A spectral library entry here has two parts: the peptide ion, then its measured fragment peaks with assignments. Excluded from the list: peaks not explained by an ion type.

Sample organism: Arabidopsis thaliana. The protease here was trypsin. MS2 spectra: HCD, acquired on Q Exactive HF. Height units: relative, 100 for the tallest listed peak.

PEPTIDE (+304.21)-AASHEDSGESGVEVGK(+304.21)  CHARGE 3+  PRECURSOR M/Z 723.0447
110.072=43 "H immonium"
305.214=18 "whole tag"
336.193=24 "b4++"
400.715=38 "b5++"
447.287=14 "b2"
451.320=29 "y1"
458.228=65 "b6++"
492.737=14 "b7-H2O++"
501.743=25 "b7++"
508.342=100 "y2"
521.251=43 "b8-H2O++"
530.255=40 "b8++"
534.321=44 "b3"
594.776=56 "b9++"
607.411=53 "y3"
629.287=20 "b10-H2O++"
638.294=15 "b10++"
657.797=54 "b11-H2O++"
666.802=40 "b11++"
671.382=20 "b4"
716.337=12 "b12++"
736.453=59 "y4"
835.527=15 "y5"
Confidence: 99%

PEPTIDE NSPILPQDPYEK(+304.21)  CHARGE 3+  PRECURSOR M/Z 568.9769
102.056=18 "E immonium"
136.076=60 "Y immonium"
174.088=22 "a2"
202.082=14 "b2"
299.135=20 "b3"
305.215=22 "whole tag"
324.229=33 "PIL internal"
341.146=63 "PQD internal"
451.321=100 "y1"
549.340=14 "PILPQ internal"
562.354=15 "y2-H2O"
580.363=68 "y2"
743.427=26 "y3"
840.480=40 "y4"
Confidence: 99%

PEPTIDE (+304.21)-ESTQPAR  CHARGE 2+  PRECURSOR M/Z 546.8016
101.071=10 "Q immonium"
112.087=17 "R-NH3 immonium"
158.093=26 "y1-NH3"
175.119=100 "y1"
305.214=14 "whole tag"
326.183=40 "y3-NH3"
343.209=19 "y3"
434.257=10 "b1"
622.337=14 "b3"
659.347=32 "y6"
750.395=31 "b4"
Confidence: 90%

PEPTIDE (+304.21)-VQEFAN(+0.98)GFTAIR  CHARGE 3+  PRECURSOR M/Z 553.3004
101.072=7 "Q immonium"
102.055=16 "E immonium"
120.081=100 "F immonium"
175.119=15 "y1"
305.214=14 "whole tag"
359.240=4 "y3"
376.288=5 "a1"
404.283=30 "b1"
460.288=7 "y4"
532.342=23 "b2"
633.389=7 "a3"
661.384=35 "b3"
664.377=17 "y6"
779.404=18 "y7"
850.440=11 "y8"
Confidence: 99%